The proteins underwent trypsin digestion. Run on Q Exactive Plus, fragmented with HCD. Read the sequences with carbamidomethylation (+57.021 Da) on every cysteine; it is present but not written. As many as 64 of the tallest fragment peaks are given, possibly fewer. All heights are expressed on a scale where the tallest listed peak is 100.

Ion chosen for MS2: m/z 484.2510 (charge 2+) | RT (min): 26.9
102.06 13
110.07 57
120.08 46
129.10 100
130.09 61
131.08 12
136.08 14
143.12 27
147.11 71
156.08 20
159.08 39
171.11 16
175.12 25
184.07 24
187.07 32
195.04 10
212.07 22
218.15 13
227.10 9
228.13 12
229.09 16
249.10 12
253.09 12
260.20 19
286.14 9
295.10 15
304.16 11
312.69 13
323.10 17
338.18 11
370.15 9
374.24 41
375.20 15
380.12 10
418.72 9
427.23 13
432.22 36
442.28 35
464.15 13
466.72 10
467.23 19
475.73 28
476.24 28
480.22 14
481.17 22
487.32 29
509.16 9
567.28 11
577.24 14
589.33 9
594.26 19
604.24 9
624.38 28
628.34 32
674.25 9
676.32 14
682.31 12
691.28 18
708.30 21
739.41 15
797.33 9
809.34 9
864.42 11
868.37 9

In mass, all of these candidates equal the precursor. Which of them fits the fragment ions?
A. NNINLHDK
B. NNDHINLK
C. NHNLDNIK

B, sequence NNDHINLK. How many b and y ions match? 4 for A, 12 for B and 6 for C.

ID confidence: almost certain
Fragment matches: 147.11 is y1; 260.20 is y2; 374.24 is y3; 487.32 is y4; 624.38 is y5; 312.69 is y5(2+); 739.41 is y6; 427.23 is y7(2+); 229.09 is b2; 481.17 is b4; 594.26 is b5; 708.30 is b6; 129.10 is y1-18; 130.09 is y1-17; 418.72 is y7-17(2+); 212.07 is b2-17; 464.15 is b4-17; 577.24 is b5-17; 691.28 is b6-17; 480.22 is int(NDHI); 110.07 is imm. H